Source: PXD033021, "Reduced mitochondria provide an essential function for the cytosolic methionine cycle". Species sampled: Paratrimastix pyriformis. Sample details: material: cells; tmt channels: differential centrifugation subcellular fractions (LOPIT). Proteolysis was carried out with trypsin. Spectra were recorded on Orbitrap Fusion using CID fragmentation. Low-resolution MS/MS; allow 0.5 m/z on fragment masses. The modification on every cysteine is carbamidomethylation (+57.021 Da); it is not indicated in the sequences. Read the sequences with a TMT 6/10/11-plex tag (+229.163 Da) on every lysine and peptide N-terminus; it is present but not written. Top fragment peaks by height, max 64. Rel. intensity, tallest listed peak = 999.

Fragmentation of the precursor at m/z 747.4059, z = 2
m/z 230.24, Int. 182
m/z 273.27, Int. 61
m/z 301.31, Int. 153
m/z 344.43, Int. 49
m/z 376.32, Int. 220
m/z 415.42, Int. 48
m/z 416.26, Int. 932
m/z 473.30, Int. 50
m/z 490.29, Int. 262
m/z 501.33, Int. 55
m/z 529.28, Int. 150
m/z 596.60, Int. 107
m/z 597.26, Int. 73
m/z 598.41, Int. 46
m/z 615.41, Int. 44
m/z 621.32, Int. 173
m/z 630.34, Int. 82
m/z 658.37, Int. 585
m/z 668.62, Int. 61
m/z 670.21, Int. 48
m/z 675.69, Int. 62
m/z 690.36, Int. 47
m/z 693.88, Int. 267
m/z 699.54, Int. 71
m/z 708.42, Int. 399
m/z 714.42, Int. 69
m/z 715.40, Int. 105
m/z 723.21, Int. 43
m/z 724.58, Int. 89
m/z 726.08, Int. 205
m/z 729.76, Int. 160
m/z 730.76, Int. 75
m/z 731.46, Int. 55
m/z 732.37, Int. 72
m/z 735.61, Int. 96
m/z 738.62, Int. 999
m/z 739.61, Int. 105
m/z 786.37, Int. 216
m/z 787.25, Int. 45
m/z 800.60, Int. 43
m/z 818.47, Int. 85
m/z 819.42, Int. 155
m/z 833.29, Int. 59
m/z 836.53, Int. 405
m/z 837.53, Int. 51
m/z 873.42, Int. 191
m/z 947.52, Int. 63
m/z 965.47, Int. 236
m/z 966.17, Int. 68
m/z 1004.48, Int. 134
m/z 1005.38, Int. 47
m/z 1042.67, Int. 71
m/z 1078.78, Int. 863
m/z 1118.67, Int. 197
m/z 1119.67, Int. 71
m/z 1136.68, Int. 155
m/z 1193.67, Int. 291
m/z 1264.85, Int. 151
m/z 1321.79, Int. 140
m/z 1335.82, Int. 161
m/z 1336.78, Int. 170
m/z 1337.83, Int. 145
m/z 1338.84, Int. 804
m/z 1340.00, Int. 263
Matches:
1. ADLEQSMNK: very strong, 99%
Modified residues: only the fixed ones; Chemical formula: C57[13C]8H110N14[15N]2O21S; Error: +0.8 ppm; Intensity explained: 63%; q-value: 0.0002; From protein: Exocyst complex component Sec8 (PAPYR_999, A0ABQ8UZY6); Location: 860-868; Neutral mass: 1492.797 Da
Interpreted peaks: p-H2O(2+) (738.62) | b2 (416.26) | y7 (1078.78) | b4 (658.37) | y5 (836.53) | y4 (708.42) | y8 (1193.67) | y2 (490.29) | y6 (965.47) | y1 (376.32) | b5 (786.37) | b8 (1118.67) | b6 (873.42) | y3 (621.32) | y5-NH3 (819.42) | b1 (301.31) | b3 (529.28) | b7 (1004.48) | y5-H2O (818.47) | a4 (630.34) | y8(2+) (597.26) | b8 isotope (1119.67) | y6-H2O (947.52) | a1 (273.27) | a3 (501.33) | y5 isotope (837.53) | y2-NH3 (473.30) | b7 isotope (1005.38) | y4-H2O (690.36) | b5 isotope (787.25)